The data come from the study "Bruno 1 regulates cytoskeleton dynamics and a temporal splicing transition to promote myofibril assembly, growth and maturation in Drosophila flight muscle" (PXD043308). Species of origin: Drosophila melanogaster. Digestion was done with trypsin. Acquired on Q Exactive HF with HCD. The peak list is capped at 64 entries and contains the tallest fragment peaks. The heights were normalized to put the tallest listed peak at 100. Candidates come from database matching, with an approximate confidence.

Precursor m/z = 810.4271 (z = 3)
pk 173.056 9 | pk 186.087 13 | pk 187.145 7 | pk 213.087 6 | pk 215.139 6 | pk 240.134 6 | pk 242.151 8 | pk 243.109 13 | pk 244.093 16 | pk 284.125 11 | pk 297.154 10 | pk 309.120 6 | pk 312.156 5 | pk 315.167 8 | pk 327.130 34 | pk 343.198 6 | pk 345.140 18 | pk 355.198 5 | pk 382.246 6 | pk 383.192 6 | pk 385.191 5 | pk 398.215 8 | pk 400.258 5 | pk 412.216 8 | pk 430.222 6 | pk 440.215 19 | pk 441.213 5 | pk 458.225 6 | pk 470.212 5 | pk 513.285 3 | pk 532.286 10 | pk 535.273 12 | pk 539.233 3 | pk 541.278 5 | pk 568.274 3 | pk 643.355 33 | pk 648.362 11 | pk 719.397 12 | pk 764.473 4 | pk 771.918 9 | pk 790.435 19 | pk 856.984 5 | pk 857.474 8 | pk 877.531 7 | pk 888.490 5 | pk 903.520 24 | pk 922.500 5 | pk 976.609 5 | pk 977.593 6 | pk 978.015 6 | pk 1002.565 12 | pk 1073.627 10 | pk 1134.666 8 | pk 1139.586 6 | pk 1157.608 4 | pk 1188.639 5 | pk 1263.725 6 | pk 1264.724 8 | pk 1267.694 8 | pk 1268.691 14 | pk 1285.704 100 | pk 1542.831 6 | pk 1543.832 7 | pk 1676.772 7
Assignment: DGATLQMGIGSIPDAVLAALHNHK
Confidence: high
Not ruled out: none close
Modified residues: none; Explained intensity: 71%; Backbone bonds with an ion: 17 of 23; Protein match: GM14349p (anon-WO0153538.36, Q9VAC1); Stretches of unproven order: G8-I9, G10-I12, A15-V16, N22-K24
Marked peaks:
pk 173.056 9 b2 | pk 186.087 13 ? | pk 187.145 7 int. TL-28 | pk 213.087 6 int. PD | pk 215.139 6 int. TL | pk 240.134 6 ? | pk 242.151 8 int. LQ | pk 243.109 13 ? | pk 244.093 16 b3 | pk 284.125 11 int. PDA | pk 297.154 10 ? | pk 309.120 6 ? | pk 312.156 5 ? | pk 315.167 8 int. GIGS | pk 327.130 34 b4-18 | pk 343.198 6 int. TLQ | pk 345.140 18 b4 | pk 355.198 5 int. GSIP | pk 382.246 6 ? | pk 383.192 6 int. PDAV | pk 385.191 5 ? | pk 398.215 8 y3 | pk 400.258 5 ? | pk 412.216 8 ? | pk 430.222 6 ? | pk 440.215 19 b5-18 | pk 441.213 5 ? | pk 458.225 6 b5 | pk 470.212 5 ? | pk 513.285 3 ? | pk 532.286 10 ? | pk 535.273 12 y4 | pk 539.233 3 ? | pk 541.278 5 ? | pk 568.274 3 b6-18 | pk 643.355 33 y12^2 | pk 648.362 11 y5 | pk 719.397 12 y6 | pk 764.473 4 ? | pk 771.918 9 y15^2 | pk 790.435 19 y7 | pk 856.984 5 y17^2 | pk 857.474 8 ? | pk 877.531 7 ? | pk 888.490 5 ? | pk 903.520 24 y8 | pk 922.500 5 y18^2 | pk 976.609 5 ? | pk 977.593 6 ? | pk 978.015 6 y19-17^2 | pk 1002.565 12 ? | pk 1073.627 10 y10 | pk 1134.666 8 ? | pk 1139.586 6 ? | pk 1157.608 4 y23^2 | pk 1188.639 5 y11 | pk 1263.725 6 ? | pk 1264.724 8 ? | pk 1267.694 8 y12-18 | pk 1268.691 14 y12-17 | pk 1285.704 100 y12 | pk 1542.831 6 y15 | pk 1543.832 7 y15 M+1 | pk 1676.772 7 ?